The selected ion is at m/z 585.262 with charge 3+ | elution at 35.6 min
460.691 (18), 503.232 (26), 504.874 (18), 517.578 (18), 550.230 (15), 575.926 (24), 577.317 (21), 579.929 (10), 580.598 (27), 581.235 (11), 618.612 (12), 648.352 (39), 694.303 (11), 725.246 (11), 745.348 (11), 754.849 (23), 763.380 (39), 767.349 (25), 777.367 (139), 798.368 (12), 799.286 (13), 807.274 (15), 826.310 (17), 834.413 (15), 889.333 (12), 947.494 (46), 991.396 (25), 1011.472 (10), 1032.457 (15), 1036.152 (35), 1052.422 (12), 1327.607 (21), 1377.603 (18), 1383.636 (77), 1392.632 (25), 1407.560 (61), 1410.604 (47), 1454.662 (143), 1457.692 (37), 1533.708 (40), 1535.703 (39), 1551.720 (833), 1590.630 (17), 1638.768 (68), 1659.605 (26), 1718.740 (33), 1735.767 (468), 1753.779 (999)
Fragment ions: nothing assigned
Best match: unknown

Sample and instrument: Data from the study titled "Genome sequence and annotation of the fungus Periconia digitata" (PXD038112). Organism(s): Periconia digitata. Conditions of this sample: strain: Y3 (CNCM I-4278); material: mycelium. Protein digestion was performed with trypsin. The instrument used was timsTOF Pro.